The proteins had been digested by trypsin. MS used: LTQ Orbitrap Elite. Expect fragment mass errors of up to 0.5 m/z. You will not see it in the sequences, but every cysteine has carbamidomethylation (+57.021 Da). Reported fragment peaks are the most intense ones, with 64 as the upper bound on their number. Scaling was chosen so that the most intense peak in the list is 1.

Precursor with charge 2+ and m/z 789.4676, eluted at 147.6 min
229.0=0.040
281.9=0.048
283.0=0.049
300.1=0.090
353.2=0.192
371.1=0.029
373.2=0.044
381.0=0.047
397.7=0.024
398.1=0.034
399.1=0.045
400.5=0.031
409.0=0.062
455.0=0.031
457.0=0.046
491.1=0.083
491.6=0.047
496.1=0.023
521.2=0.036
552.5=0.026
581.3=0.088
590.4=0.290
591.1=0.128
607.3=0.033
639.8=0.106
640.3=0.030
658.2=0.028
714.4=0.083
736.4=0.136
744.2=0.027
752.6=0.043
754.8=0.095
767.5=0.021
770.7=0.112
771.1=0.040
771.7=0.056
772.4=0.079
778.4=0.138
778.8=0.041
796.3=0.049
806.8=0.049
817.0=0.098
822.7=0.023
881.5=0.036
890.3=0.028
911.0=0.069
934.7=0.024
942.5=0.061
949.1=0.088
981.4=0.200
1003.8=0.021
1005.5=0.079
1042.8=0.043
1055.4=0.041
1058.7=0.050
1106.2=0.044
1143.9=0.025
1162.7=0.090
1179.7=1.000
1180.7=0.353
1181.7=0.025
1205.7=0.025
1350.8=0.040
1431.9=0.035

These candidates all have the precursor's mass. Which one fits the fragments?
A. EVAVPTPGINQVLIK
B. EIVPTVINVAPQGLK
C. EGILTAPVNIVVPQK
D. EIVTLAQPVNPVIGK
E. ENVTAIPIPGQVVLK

A - EVAVPTPGINQVLIK.

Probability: 99%
Peak identities: 373.2 -> y3; 714.4 -> y6; 981.4 -> y9; 491.1 -> y9^2+; 1179.7 -> y11; 590.4 -> y11^2+; 639.8 -> y12^2+; 229.0 -> b2; 300.1 -> b3; 399.1 -> b4; 496.1 -> b5; 1205.7 -> b12; 1162.7 -> y11-NH3; 581.3 -> y11-H2O^2+; 381.0 -> b4-H2O; 371.1 -> a4; 1180.7 -> y11 isotope